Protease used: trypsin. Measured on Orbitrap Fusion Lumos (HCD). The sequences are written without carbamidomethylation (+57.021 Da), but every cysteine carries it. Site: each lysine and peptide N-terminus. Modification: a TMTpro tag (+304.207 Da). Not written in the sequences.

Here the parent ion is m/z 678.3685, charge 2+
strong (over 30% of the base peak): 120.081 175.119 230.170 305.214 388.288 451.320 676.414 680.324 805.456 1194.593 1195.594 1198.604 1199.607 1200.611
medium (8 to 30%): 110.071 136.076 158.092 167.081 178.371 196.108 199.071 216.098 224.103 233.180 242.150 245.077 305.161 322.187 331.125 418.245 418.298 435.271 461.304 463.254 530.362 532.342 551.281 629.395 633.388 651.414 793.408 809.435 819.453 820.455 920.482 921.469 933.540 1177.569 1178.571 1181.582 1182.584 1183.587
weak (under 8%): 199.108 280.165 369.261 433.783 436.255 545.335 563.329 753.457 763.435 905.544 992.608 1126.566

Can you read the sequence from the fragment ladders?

For the precursor at m/z 678.3685 in charge state 2+, the neutral mass is 1354.722 Da.

Reading from the C-terminal end, the y series starts at water plus a proton (19.018):
y1 175.119: +156.101 = R
y2 322.187: +147.068 = F
y3 435.271: +113.084 = L/I
y4 563.329: +128.058 = Q
y5 676.414: +113.085 = L/I
y6 805.456: +129.042 = E
y7 920.482: +115.026 = D
Gap from the last y ion to MH+: 435.25 = M with the terminal +304.21

Reading from the N-terminal end, the b series starts at a proton (1.007):
b1 436.255: +435.248 = M with the terminal +304.21
b2 551.281: +115.026 = D
b3 680.324: +129.043 = E
b4 793.408: +113.084 = L/I
b5 921.469: +128.061 = Q
What is left from the last b ion to MH+ less water: 416.25 = an unread stretch

Sequence matched: MDELQLFR (theoretical mass 1354.724 Da). Telling L from I takes more than these masses.

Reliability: 0.99
Assignments:
- 120.081: imm F
- 158.092: y1-NH3
- 175.119: y1
- 305.161: y2-NH3
- 305.214: whole tag
- 322.187: y2
- 418.245: y3-NH3
- 435.271: y3
- 436.255: b1
- 551.281: b2
- 563.329: y4
- 676.414: y5
- 680.324: b3
- 793.408: b4
- 805.456: y6
- 920.482: y7
- 921.469: b5